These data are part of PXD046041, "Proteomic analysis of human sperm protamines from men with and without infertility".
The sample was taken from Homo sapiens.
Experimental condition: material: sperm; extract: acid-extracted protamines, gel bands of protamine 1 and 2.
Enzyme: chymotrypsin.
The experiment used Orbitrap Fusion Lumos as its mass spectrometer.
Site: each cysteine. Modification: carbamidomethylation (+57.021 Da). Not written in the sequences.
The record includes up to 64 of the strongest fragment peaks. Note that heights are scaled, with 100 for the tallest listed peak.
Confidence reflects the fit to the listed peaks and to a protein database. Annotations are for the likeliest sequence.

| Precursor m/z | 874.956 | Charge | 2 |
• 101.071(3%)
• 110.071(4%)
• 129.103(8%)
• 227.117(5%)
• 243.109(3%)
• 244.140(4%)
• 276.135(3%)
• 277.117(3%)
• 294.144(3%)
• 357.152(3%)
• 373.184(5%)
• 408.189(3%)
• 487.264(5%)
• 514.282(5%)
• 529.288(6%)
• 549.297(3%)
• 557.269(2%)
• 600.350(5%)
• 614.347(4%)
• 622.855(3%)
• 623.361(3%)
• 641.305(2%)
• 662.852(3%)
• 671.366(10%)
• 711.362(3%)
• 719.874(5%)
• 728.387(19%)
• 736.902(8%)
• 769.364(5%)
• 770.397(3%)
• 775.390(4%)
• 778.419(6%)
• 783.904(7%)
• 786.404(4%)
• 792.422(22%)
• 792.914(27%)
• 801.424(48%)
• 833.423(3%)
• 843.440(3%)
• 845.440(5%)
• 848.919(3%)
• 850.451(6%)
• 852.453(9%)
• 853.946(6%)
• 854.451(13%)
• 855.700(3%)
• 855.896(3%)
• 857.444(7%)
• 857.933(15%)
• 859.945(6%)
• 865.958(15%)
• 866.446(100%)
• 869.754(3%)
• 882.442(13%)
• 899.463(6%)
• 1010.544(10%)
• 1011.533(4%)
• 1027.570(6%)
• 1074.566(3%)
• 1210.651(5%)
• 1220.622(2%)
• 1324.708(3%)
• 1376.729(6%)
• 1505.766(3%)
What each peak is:
| m/z | ion |
|---|---|
| 101.071 | immonium Q |
| 227.117 | b2-NH3 |
| 243.109 | int(NQ) |
| 244.140 | b2 |
| 276.135 | y2-H2O |
| 277.117 | y2-NH3 |
| 294.144 | y2 |
| 357.152 | int(NNQ) |
| 373.184 | b3 |
| 408.189 | y3 |
| 514.282 | b8++ |
| 529.288 | b4 |
| 549.297 | b9-NH3++ |
| 614.347 | b10++ |
| 641.305 | b5-NH3 |
| 662.852 | b11-NH3++ |
| 671.366 | b11++ |
| 719.874 | b12-NH3++ |
| 728.387 | b12++ |
| 769.364 | b6-NH3 |
| 783.904 | b13-NH3++ |
| 792.422 | b13++ |
| 833.423 | y7-NH3 |
| 850.451 | y7 |
| 865.958 | prec-H2O++ |
| 866.446 | prec-NH3++ |
| 882.442 | b7-NH3 |
| 899.463 | b7 |
| 1010.544 | b8-NH3 |
| 1027.570 | b8 |
| 1074.566 | y9-NH3 |
| 1210.651 | b10-NH3 |
| 1220.622 | y10 |
| 1324.708 | b11-NH3 |
| 1376.729 | y11 |
| 1505.766 | y12 |
Peptide candidates:
1) SREREQIKSLNNQF 99%
Mods: none; Chemical formula: C73H121N25O25; Explained intensity: 59%; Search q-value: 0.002; Source protein: Keratin, type II cytoskeletal 1 (KRT1, P04264); Measured neutral mass: 1747.897 Da; Specificity: one end was not made by the enzyme; Residues whose order the peaks leave open: S1-R2, E5-I7, S9-L10